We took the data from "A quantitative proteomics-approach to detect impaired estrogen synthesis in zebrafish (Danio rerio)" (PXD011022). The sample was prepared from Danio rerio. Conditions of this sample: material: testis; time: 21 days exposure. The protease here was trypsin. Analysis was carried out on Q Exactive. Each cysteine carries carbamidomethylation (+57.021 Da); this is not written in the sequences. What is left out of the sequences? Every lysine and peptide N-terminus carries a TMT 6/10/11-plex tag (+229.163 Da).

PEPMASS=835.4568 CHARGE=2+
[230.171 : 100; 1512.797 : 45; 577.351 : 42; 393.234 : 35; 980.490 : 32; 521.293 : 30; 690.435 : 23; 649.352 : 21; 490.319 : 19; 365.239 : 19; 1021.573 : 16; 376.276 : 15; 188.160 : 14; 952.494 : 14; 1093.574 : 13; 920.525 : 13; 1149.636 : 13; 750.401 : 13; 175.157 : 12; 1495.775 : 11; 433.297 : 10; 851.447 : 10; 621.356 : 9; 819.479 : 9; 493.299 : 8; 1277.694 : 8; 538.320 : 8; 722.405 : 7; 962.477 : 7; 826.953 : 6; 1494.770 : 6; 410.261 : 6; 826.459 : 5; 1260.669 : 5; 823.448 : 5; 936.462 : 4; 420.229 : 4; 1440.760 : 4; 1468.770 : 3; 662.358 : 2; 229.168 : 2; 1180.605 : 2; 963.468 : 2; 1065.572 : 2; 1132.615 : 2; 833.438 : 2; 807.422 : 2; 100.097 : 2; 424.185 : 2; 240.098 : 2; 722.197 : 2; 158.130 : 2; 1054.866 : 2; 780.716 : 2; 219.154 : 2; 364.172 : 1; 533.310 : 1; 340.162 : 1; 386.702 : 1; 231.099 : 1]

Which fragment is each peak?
[(230.17, "tag ion"), (577.35, "y4"), (393.23, "b1"), (980.49, "b6"), (521.29, "b2"), (690.44, "y5"), (649.35, "b3"), (490.32, "y3"), (365.24, "a1"), (1021.57, "y8"), (376.28, "y1"), (952.49, "a6"), (1093.57, "b7"), (920.53, "y7"), (1149.64, "y9"), (750.40, "b4"), (433.30, "y2"), (851.45, "b5"), (621.36, "a3"), (819.48, "y6"), (493.30, "a2"), (1277.69, "y10"), (722.41, "a4"), (962.48, "b6-H2O"), (826.95, "p-NH3++"), (826.46, "p-H2O++"), (1260.67, "y10-NH3"), (823.45, "a5"), (1180.61, "b8"), (963.47, "b6-NH3"), (1065.57, "a7"), (1132.62, "y9-NH3"), (833.44, "b5-H2O"), (231.10, "internal TE")]

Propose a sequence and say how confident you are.
YQQTTEISGGK
Certainty: almost certain, 99%

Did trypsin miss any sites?
Missed sites: 0.

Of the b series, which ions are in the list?
b1, b2, b3, b4, b5, b6, b7 and b8.

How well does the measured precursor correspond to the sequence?
The deviation from the calculated m/z of 835.4617 is -5.9 ppm.